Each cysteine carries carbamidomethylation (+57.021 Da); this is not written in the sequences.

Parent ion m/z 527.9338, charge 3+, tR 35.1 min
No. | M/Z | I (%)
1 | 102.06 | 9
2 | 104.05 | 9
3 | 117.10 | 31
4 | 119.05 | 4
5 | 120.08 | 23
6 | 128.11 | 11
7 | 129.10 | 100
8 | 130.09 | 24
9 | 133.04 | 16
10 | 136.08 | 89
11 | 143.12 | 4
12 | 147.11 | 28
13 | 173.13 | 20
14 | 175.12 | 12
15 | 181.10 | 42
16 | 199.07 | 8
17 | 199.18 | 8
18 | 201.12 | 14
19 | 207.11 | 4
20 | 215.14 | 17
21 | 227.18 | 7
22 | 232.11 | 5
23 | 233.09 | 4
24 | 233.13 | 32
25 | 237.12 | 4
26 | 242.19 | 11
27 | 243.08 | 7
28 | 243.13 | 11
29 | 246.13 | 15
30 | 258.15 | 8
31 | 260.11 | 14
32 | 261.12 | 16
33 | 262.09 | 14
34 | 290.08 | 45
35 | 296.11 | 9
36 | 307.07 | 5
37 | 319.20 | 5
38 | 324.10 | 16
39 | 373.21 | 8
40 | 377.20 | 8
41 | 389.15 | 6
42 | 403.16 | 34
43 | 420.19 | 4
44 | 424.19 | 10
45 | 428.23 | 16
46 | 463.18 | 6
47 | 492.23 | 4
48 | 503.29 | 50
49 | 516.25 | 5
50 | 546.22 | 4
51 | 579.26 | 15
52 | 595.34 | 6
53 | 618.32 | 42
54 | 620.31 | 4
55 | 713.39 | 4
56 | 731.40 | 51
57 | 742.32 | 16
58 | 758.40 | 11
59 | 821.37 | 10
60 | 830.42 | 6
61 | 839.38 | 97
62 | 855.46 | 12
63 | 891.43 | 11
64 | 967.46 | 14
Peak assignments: y1 at 147.11 | y3 at 377.20 | y4 at 492.23 | y5 at 579.26 | y6 at 742.32 | y7 at 839.38 | y7++ at 420.19 | y8 at 967.46 | b2 at 260.11 | b3 at 389.15 | y1-H2O at 129.10 | y1-NH3 at 130.09 | y2-H2O at 258.15 | y7-H2O at 821.37 | a2 at 232.11 | int(CEL) at 403.16 | int(PYSD) at 463.18 | int(CELL) at 516.25 | imm. E at 102.06 | imm. C(cam) at 133.04 | imm. Y at 136.08
Likeliest peptide: VCELLKPYSDTEK, high, 99%
Chemical formula: C69H112N16O24S; Calculated monoisotopic mass: 1580.7756 Da; Intensity explained: 44%; Cleavages seen: 9 of 12; From protein: Malonyl CoA-acyl carrier protein transacylase (TPE_2031, S5ZW09); Residues the ladder does not order: V1-C2, T11-E12
Likely co-fragmented peptide: VTPYYLTAK (2+), giving b2 at 201.12 | y3 at 319.20 | y5 at 595.34 | y6 at 758.40 | y7 at 855.46

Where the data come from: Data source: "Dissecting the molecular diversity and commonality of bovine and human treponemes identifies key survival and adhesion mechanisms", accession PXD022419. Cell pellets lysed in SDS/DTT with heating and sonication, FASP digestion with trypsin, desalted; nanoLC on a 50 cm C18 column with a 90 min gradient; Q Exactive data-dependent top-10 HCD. The sample: organism: Treponema pedis; material: cell pellet. For digestion, trypsin was used. MS used: Q Exactive.